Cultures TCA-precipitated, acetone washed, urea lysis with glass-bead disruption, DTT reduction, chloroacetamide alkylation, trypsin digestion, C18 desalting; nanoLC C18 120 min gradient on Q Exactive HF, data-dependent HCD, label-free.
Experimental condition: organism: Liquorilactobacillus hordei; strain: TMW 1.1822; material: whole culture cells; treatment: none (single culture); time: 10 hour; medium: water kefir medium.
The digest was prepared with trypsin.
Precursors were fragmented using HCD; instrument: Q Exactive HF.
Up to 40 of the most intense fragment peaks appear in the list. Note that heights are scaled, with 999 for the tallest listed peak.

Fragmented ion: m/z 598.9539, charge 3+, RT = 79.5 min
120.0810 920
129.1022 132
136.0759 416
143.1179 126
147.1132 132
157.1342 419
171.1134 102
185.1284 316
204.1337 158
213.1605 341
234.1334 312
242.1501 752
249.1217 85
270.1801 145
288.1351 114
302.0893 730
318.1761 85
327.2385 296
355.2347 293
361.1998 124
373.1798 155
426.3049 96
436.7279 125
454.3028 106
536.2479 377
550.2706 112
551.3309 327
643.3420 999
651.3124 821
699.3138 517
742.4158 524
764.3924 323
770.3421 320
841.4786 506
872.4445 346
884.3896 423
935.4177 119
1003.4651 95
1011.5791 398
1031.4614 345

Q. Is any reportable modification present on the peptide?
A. None.

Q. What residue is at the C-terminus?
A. Lysine, i.e. K.

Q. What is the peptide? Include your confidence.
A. RTDYYANFLTTNMGK
Match confidence: very strong
Could also be: none found

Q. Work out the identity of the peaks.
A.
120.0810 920 immonium F
129.1022 132 y1-H2O
136.0759 416 immonium Y
143.1179 126 ?
147.1132 132 y1
157.1342 419 ?
171.1134 102 ?
185.1284 316 ?
204.1337 158 y2
213.1605 341 ?
234.1334 312 ?
242.1501 752 ?
249.1217 85 ?
270.1801 145 ?
288.1351 114 ?
302.0893 730 ?
318.1761 85 ?
327.2385 296 ?
355.2347 293 ?
361.1998 124 ?
373.1798 155 b3
426.3049 96 ?
436.7279 125 ?
454.3028 106 ?
536.2479 377 b4
550.2706 112 y5
551.3309 327 ?
643.3420 999 ?
651.3124 821 y6
699.3138 517 b5
742.4158 524 ?
764.3924 323 y7
770.3421 320 b6
841.4786 506 ?
872.4445 346 ?
884.3896 423 b7
935.4177 119 ?
1003.4651 95 a8
1011.5791 398 ?
1031.4614 345 b8
Another precursor seems to contribute: ALGLVVPEVNGK (2+), giving 185.1284 b2; 242.1501 b3; 318.1761 y3; 355.2347 b4; 454.3028 b5; 643.3420 y6; 841.4786 y8; 1011.5791 y10